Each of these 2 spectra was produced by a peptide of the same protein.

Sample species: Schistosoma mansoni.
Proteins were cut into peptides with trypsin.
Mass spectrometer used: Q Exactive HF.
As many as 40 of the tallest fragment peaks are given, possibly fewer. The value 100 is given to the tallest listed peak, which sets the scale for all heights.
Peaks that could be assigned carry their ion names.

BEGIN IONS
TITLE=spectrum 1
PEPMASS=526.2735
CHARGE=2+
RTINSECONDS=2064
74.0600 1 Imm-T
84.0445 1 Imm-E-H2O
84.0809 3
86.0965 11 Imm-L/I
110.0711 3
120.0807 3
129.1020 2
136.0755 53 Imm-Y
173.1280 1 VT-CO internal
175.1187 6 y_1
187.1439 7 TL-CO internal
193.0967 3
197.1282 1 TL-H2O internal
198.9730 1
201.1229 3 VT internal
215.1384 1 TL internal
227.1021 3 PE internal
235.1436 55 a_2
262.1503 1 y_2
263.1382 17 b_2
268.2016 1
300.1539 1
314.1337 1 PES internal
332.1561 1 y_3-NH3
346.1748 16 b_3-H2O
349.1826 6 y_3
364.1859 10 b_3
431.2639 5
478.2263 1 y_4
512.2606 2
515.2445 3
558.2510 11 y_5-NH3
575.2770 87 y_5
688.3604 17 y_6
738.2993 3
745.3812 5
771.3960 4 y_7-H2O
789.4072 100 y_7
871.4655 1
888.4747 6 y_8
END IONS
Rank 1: YVTLPESSR
Assignment confidence: high

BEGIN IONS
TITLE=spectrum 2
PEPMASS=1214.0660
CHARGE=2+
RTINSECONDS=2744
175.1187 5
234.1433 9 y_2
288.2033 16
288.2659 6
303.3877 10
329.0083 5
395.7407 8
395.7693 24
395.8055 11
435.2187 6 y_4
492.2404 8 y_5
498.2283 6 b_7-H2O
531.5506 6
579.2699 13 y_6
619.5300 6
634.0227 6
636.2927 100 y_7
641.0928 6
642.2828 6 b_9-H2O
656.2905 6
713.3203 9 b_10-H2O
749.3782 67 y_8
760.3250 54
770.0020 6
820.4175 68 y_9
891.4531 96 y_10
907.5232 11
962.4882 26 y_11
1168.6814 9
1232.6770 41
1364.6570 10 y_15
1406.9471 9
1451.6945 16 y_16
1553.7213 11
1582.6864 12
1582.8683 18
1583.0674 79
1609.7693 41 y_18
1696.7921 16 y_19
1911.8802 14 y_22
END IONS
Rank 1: SGVGGGTGSASGTSSSDLAAALGSGSNSK
Assignment confidence: high

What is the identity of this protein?
26S proteasome non-ATPase regulatory subunit 1 (A0A5K4FCI3).

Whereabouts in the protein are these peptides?
YVTLPESSR (970-978), SGVGGGTGSASGTSSSDLAAALGSGSNSK (1018-1046).

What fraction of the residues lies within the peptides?
Sequence coverage is 3% (38 of 1240 residues).